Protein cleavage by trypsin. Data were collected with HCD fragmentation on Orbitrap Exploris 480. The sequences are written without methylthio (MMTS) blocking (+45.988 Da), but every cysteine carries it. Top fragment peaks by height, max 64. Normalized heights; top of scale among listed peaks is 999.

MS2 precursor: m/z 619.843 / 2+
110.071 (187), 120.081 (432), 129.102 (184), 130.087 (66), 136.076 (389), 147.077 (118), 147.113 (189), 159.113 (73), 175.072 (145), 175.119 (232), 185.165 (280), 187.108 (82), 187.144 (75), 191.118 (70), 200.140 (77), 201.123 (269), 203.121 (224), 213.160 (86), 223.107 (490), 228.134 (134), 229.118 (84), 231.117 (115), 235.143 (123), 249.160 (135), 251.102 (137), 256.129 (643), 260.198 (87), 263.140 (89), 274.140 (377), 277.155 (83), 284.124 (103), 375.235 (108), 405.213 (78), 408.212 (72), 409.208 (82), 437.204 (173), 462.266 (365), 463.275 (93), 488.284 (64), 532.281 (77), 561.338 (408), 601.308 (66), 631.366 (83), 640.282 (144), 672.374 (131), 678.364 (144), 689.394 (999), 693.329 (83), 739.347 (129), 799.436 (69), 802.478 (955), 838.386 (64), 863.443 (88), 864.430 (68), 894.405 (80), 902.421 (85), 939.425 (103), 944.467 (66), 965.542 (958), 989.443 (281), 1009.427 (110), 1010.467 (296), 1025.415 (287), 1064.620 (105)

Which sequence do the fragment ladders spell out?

The 2+ precursor at m/z 619.843 corresponds to a neutral mass of 1237.671 Da.

Series: y; read from: C-terminus; start: water plus a proton (19.018):
y1 175.119: +156.101 = R
y3 375.235: +200.116 = tentatively L/I + S, or T + V, order unknown
y4 462.266: +87.031 = S
y5 561.338: +99.072 = V
y6 689.394: +128.056 = Q
y7 802.478: +113.084 = L/I
y8 965.542: +163.064 = Y
y9 1064.620: +99.078 = V
What is left from the last y ion to MH+: 174.06 = tentatively S + S

b series, N-terminal residue first, counted from a proton (1.007):
b2 175.072: +174.065 = tentatively S + S
b3 274.140: +99.068 = V
b4 437.204: +163.064 = Y

Partial sequence: (174.065 Da)VYLQVS(200.116 Da)R. I and L are not distinguished.

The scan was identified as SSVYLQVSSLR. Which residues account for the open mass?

SS weighs 174.064, for the gap of 174.065.
SL weighs 200.116, for the gap of 200.116.
Peptide mass: 1237.667 Da (calculated).

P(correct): 0.99
Fragment ions: y6 = 689.394, y8 = 965.542, y7 = 802.478, b3-18 = 256.129, y5 = 561.338, immonium Y = 136.076, b3 = 274.140, y4 = 462.266, int(SL) = 201.123, y1 = 175.119, b4 = 437.204, b2 = 175.072, int(YL-28) = 249.160, int(QV) = 228.134, y6-17 = 672.374, int(VY-28) = 235.143, a2 = 147.077, y3 = 375.235, y9 = 1064.620, int(VY) = 263.140, int(YL) = 277.155, a4 = 409.208, int(SV) = 187.108, int(YLQ) = 405.213, b5-18 = 532.281, int(QV-28) = 200.140, int(SV-28) = 159.113